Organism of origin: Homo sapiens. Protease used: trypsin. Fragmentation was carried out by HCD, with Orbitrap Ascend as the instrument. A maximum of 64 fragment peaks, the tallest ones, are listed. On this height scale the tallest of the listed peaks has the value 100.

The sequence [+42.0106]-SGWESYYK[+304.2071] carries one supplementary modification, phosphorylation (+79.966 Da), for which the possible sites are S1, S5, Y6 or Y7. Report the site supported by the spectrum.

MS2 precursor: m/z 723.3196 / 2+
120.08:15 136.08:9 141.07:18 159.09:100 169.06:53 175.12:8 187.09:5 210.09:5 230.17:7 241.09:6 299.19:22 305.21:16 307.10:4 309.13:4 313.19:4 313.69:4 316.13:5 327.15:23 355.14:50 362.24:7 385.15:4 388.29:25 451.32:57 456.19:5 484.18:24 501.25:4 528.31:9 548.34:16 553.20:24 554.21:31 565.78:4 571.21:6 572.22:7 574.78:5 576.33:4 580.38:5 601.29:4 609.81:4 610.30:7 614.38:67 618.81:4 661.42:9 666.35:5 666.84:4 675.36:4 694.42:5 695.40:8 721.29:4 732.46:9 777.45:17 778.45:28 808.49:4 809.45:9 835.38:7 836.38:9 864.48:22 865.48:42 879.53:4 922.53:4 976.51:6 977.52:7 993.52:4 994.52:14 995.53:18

S1 carries the modification: [+42.0106]-S[+79.9663]GWESYYK[+304.2071]. Localization to S1 is in line with y7 2+ at 618.81, y4 at 864.48 and y5 at 993.52; localization to S5 is not. The site that agrees with y3 at 777.45, y4 at 864.48 and y5 at 993.52 is S1 and not Y6. Ion evidence (y2 at 614.38, y3 at 777.45 and y4 at 864.48) fits S1, not Y7.

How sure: 0.99
Annotation: 159.09 (immonium W) | 614.38 (y2) | 451.32 (y1) | 169.06 (b2-H3PO4) | 355.14 (b3-H3PO4) | 484.18 (b4-H3PO4) | 864.48 (y4) | 777.45 (y3) | 305.21 (whole tag) | 136.08 (immonium Y) | 610.30 (y7-NH3 2+) | 571.21 (b5-H3PO4) | 316.13 (internal WE) | 993.52 (y5) | 618.81 (y7 2+) | 609.81 (y7-H2O 2+)